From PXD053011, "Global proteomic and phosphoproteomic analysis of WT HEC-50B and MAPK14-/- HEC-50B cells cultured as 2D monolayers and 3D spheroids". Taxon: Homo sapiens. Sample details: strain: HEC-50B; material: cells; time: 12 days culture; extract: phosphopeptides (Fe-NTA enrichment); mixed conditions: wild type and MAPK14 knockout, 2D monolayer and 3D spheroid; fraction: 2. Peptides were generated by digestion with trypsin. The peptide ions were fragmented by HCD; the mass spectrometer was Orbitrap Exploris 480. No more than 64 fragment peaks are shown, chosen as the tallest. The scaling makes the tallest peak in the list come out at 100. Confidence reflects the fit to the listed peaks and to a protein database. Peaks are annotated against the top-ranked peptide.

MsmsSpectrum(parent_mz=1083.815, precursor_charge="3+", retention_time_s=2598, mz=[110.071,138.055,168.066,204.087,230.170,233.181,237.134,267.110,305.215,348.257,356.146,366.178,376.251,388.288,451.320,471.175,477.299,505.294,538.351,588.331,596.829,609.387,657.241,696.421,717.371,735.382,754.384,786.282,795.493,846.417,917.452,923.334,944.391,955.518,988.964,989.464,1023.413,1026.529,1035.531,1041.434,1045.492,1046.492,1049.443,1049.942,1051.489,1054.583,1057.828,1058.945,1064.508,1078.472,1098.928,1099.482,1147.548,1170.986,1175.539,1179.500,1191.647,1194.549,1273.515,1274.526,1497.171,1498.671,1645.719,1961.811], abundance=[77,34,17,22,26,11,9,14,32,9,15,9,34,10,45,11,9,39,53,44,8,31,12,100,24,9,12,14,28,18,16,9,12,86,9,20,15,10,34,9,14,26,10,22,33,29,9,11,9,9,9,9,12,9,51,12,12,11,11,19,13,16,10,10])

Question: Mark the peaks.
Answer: immonium H = 110.07, internal-HV = 237.13, internal-EH = 267.11, cleaved tag = 305.22, a1 = 348.26, internal-EEP = 356.15, internal-EHV = 366.18, b1 = 376.25, y1 = 451.32, internal-PEED = 471.18, a2 = 477.30, b2 = 505.29, y2 = 538.35, b3-H3PO4 = 588.33, y3 = 609.39, y4 = 696.42, b4-H3PO4 = 717.37, y5 = 795.49, b5-H3PO4 = 846.42, b6-H3PO4 = 917.45, b5 = 944.39, y6 = 955.52, y15(2+) = 988.96, y15(2+) M+1 = 989.46, b7-H3PO4 = 1046.49, b16-H3PO4(2+) = 1049.44, b16-H3PO4(2+) M+1 = 1049.94, y7 = 1054.58, b8-H3PO4 = 1175.54, y8 = 1191.65, b8 = 1273.52

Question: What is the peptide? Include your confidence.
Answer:
  [TMTpro]-AET[Phospho]EEAEEPEEDGEEHVC[Carbamidomethyl]VSASK[TMTpro] (99%)

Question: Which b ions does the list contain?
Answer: b1, b2, b5 and b8.

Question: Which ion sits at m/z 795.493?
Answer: Identity of m/z 795.493: y5 - the last 5 residues (VSASK), charge 1+.

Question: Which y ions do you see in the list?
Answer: y1, y2, y3, y4, y5, y6, y7, y8 and y15.